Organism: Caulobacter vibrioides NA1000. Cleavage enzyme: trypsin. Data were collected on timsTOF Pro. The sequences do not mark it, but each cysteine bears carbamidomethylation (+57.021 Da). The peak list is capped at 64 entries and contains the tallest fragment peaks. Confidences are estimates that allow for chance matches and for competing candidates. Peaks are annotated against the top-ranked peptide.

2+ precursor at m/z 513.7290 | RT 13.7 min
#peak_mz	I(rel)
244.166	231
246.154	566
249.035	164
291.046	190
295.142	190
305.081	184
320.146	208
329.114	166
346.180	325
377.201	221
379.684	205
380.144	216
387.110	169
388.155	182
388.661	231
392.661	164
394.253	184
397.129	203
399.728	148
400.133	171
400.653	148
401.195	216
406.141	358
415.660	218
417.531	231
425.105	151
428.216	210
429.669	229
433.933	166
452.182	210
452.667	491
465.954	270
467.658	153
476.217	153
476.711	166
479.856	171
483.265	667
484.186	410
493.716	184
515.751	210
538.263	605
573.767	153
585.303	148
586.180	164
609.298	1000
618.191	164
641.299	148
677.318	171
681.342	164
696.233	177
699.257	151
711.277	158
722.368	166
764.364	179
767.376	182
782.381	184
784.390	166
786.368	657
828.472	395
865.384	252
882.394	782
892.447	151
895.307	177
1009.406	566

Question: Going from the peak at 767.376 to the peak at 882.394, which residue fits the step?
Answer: The distance between the peaks is 115.018, which fits the residue mass of aspartate (D), 115.027.

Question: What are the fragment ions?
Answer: 246.15 = y2; 538.26 = y4; 609.30 = y5; 767.38 = y7; 882.39 = y8; 865.38 = y8-17; 476.22 = y9-18(2+); 476.71 = y9-17(2+); 329.11 = b4-18

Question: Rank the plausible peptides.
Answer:
1) GSDSAAYEAR | almost certain

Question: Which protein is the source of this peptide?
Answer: Protein ApaG (apaG, Q9A655), residues 6 to 15.

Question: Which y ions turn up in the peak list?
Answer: y2, y4, y5, y7 and y8.

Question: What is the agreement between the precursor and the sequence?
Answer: The error is +2.0 ppm, given a calculated m/z of 513.7280.